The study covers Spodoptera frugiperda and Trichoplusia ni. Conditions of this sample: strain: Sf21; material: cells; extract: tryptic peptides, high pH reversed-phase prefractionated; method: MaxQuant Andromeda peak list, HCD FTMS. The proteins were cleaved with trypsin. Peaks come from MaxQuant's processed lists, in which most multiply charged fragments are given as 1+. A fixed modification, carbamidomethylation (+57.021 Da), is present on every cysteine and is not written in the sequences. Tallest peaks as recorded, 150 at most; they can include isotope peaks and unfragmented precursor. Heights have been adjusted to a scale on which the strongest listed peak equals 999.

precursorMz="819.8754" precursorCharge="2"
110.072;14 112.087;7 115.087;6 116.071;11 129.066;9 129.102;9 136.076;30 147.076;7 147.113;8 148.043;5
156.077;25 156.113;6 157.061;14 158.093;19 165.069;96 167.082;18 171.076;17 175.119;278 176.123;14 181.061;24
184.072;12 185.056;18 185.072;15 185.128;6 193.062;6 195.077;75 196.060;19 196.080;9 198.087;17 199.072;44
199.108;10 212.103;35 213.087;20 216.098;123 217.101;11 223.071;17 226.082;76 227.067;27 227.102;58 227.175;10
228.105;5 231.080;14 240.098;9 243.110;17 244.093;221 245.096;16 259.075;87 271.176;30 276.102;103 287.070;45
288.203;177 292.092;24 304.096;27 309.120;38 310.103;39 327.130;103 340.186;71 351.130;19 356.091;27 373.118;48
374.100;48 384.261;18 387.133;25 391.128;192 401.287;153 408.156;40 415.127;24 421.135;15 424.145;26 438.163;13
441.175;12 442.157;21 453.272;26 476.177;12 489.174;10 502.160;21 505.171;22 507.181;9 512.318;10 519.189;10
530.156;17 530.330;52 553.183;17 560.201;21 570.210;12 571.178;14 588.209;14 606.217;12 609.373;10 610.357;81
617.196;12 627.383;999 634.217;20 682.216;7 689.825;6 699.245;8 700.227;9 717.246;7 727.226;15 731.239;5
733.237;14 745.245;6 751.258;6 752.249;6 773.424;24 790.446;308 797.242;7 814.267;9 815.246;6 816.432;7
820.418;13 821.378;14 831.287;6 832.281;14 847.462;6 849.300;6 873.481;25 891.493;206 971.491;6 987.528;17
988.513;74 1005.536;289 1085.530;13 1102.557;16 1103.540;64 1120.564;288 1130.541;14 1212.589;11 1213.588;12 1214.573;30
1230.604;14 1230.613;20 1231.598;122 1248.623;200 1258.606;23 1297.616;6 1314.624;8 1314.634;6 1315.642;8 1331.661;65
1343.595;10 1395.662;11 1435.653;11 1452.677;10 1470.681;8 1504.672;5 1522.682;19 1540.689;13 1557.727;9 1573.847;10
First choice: NEM[+15.9949]QDNTYPEILR (99%)
Mass error: +0.4 ppm
Intensity explained: 75%
Neutral mass: 1637.736 Da
Residues whose order the peaks leave open: N1-E2
Peak annotations:
m/z 175.119: y1
m/z 288.203: y2
m/z 401.287: y3
m/z 530.330: y4
m/z 627.383: y5
m/z 790.446: y6
m/z 891.493: y7
m/z 1005.536: y8
m/z 1120.564: y9
m/z 1248.623: y10
m/z 1395.662: y11
m/z 244.093: b2
m/z 391.128: b3
m/z 519.189: b4
m/z 634.217: b5
m/z 849.300: b7
m/z 158.093: y1-NH3
m/z 271.176: y2-NH3
m/z 384.261: y3-NH3
m/z 512.318: y4-H2O
m/z 609.373: y5-H2O
m/z 610.357: y5-NH3
m/z 773.424: y6-NH3
m/z 873.481: y7-H2O
m/z 987.528: y8-H2O
m/z 988.513: y8-NH3
m/z 1102.557: y9-H2O
m/z 1103.540: y9-NH3
m/z 1230.613: y10-H2O
m/z 1231.598: y10-NH3
m/z 1331.661: y11-CH4SO
m/z 689.825: y11-NH3^2
m/z 226.082: b2-H2O
m/z 227.067: b2-NH3
m/z 327.130: b3-CH4SO
m/z 373.118: b3-H2O
m/z 374.100: b3-NH3
m/z 502.160: b4-NH3
m/z 831.287: b7-H2O
m/z 832.281: b7-NH3
m/z 216.098: a2
m/z 606.217: a5
m/z 199.108: int PE-CO
m/z 227.102: int PE
m/z 227.175: int IL
m/z 276.102: int M[+15.9949]Q
m/z 340.186: int PEI
m/z 453.272: int PEIL
m/z 505.171: int M[+15.9949]QDN
m/z 112.087: immonium R-NH3
m/z 136.076: immonium Y
m/z 176.123: y1 isotope
m/z 217.101: a2 isotope
m/z 228.105: int PE isotope
m/z 245.096: b2 isotope